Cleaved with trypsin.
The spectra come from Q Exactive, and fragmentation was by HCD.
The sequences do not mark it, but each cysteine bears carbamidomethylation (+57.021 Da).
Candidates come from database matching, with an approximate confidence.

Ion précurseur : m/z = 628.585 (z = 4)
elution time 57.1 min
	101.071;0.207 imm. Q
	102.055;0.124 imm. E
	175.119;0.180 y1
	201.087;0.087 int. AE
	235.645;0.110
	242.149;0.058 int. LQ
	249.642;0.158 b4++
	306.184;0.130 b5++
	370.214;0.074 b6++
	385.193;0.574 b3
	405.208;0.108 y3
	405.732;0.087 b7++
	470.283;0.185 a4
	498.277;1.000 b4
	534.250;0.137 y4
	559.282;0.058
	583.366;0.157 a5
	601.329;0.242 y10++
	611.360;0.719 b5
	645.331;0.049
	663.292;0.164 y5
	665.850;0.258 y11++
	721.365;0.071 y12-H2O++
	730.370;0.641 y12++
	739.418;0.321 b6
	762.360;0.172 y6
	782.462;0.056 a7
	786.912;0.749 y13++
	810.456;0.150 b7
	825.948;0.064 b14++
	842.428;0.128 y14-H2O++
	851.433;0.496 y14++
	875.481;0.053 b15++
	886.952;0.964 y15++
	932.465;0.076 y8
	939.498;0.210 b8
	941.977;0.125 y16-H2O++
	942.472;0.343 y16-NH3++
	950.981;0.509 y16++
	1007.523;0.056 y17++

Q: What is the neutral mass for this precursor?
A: The expression (m/z − 1.00728) × 4 evaluates to 2510.311 Da.

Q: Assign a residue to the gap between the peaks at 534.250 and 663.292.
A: Gap 129.042: glutamate (E), residue mass 129.043.

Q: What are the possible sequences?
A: RNNLLQAELEELRAVVEQ[Deamidated]TER [confident, 99%]

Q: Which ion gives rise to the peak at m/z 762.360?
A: mz=762.360; ion=y6; description=the last 6 residues (VEQTER), charge 1+